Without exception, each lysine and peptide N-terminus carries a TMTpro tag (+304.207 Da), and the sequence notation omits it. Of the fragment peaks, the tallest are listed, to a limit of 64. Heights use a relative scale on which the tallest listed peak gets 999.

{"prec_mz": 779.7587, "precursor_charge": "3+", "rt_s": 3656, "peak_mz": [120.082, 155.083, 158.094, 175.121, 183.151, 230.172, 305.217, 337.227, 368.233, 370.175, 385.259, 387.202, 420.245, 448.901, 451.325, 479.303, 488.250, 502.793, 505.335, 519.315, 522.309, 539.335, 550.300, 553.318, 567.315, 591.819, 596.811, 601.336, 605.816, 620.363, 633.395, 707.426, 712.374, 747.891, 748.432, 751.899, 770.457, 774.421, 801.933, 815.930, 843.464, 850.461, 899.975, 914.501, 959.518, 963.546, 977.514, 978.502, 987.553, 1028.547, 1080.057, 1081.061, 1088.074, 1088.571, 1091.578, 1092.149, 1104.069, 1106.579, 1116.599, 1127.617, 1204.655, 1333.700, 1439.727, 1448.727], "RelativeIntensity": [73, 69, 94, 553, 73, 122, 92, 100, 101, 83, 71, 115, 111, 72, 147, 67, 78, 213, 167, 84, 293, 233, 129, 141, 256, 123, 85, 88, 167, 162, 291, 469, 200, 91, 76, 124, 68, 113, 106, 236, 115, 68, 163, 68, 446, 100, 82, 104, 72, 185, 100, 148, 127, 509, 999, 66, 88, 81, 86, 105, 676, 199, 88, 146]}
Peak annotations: y12 = 1204.66; y1 = 175.12; y7 = 707.43; y18++ = 959.52; y5-NH3 = 522.31; b7++ = 567.32; b12++ = 815.93; y5 = 539.34; b6++ = 502.79; y13 = 1333.70; b14++ = 899.98; b3 = 620.36; y14 = 1448.73; b11++ = 751.90; b1 = 420.25; y3-NH3 = 368.23; y9 = 963.55; y1-NH3 = 158.09; intact tag = 305.22; b7-NH3 = 1116.60; b2 = 519.32; PGSQ internal = 370.18; b6-NH3 = 987.55; y3 = 385.26; PG internal = 155.08; y16-H2O++ = 850.46
ID: DVTLRDEPGSQQPAPGPIR (0.99)
Mods: only the fixed ones | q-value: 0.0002 | From protein: Methenyltetrahydrofolate synthase domain-containing protein (Mthfsd, Q3URQ7) | Protein positions: 251-269 | Order not shown by the fragments: L4-R5, P8-S10, P13-A14, P15-G16, P17-I18

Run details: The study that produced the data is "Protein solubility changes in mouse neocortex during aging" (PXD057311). The analysed material came from Mus musculus. Sample details: run type: fraction series; material: neocortex; fraction: basic pH fraction 42. Enzyme: trypsin. MS instrument: Orbitrap Exploris 480 | fragmentation: HCD.